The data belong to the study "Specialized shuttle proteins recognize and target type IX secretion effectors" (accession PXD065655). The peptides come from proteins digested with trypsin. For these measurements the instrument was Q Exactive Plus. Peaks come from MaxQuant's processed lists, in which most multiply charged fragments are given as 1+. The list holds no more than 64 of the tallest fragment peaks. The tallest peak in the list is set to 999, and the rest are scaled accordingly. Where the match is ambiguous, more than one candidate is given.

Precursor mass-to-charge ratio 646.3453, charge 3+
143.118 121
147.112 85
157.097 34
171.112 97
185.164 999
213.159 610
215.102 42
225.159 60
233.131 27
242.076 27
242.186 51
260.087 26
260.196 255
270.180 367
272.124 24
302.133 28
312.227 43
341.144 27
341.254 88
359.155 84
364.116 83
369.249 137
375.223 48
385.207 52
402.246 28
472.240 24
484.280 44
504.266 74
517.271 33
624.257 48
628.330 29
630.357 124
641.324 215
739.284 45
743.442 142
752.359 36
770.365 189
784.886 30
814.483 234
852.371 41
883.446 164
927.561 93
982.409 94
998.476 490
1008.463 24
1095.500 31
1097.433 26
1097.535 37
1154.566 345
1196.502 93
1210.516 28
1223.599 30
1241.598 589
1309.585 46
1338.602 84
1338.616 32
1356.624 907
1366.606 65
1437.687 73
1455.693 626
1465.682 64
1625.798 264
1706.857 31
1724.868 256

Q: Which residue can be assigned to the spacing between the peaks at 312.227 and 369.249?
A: The difference is 57.022, which corresponds to glycine (G), residue mass 57.021.

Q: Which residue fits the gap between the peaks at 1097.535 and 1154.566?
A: gap=57.031; residue=glycine (G); residue mass=57.021

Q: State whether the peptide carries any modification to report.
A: No, none to report.

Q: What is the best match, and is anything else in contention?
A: VIVGIVDSGVDIEHEDLK
Confidence: high

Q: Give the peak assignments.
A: 147.11: y(1) | 260.20: y(2) | 375.22: y(3) | 504.27: y(4) | 641.32: y(5) | 770.37: y(6) | 883.45: y(7) | 998.48: y(8) | 1097.54: y(9) | 1154.57: y(10) | 1241.60: y(11) | 1356.62: y(12) | 1455.69: y(13) | 784.89: y(14) 2+ | 1625.80: y(15) | 1724.87: y(16) | 213.16: b(2) | 312.23: b(3) | 369.25: b(4) | 242.19: y(2)-H2O | 752.36: y(6)-H2O | 1338.62: y(12)-H2O | 1437.69: y(13)-H2O | 1706.86: y(16)-H2O | 185.16: a(2) | 341.25: a(4) | 143.12: GI-CO internal | 157.10: VG internal | 171.11: GI internal | 215.10: VD internal | 242.08: DSG-H2O internal | 260.09: DSG internal | 270.18: IVG internal | 272.12: GVD internal | 302.13: VDS internal | 359.16: VDSG internal | 385.21: GIVD internal

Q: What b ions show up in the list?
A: b2, b3 and b4.

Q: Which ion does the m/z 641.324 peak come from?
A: The peak at m/z 641.324 is assigned to y(5), which represents the last 5 residues (HEDLK), charge 1+.